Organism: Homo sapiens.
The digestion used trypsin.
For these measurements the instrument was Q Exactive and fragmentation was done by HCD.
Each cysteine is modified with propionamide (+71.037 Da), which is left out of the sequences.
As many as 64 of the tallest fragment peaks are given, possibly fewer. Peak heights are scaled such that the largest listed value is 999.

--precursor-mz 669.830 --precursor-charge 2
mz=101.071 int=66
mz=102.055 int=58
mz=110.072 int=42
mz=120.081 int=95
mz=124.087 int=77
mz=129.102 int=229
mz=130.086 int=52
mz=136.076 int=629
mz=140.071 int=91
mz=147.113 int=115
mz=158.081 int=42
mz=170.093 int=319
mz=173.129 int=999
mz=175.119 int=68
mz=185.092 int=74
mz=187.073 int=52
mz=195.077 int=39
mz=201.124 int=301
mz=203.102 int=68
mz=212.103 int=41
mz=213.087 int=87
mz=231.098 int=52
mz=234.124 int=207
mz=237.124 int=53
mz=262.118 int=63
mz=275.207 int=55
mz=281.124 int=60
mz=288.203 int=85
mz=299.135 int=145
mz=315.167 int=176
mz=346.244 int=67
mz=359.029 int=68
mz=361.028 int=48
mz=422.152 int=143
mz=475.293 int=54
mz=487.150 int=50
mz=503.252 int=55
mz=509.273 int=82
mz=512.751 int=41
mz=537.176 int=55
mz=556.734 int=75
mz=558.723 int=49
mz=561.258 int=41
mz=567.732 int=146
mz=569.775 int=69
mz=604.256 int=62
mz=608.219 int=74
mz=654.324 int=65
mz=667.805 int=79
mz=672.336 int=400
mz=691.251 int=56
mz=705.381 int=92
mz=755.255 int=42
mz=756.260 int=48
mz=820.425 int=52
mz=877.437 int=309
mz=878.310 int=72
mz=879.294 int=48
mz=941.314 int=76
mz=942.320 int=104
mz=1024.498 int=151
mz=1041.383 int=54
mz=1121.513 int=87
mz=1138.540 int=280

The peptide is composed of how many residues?
The peptide is 12 residues long.

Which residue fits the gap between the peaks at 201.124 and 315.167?
gap=114.043; residue=asparagine (N); residue mass=114.043

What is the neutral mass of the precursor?
Mass (neutral) 1337.645 Da, computed as (m/z − 1.00728) × 2.

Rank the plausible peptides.
TVNFGDTEEAKK
Confidence: very strong, 99%

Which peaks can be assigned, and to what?
* 147.113 = y1 +K
* 275.207 = y2 +K
* 346.244 = y3 +A
* 475.293 = y4 +E
* 705.381 = y6 +TE
* 877.437 = y8 +GD
* 1024.498 = y9 +F
* 512.751 = y9++
* 1138.540 = y10 +N
* 569.775 = y10++
* 201.124 = b2 +TV
* 315.167 = b3 +N
* 129.102 = y1-H2O
* 130.086 = y1-NH3
* 1121.513 = y10-NH3
* 561.258 = y10-NH3++
* 173.129 = a2
* 102.055 = imm. E
* 120.081 = imm. F

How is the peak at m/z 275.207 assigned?
You are looking at y2 at m/z 275.207, which corresponds to the last 2 residues (KK), charge 1+.

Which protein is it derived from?
Alpha-1-antitrypsin (SERPINA1, P01009), residues 168 to 179.

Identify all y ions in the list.
y1, y2, y3, y4, y6, y8, y9 and y10.

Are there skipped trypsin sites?
Yes, 1; the enzyme did not cut after K11.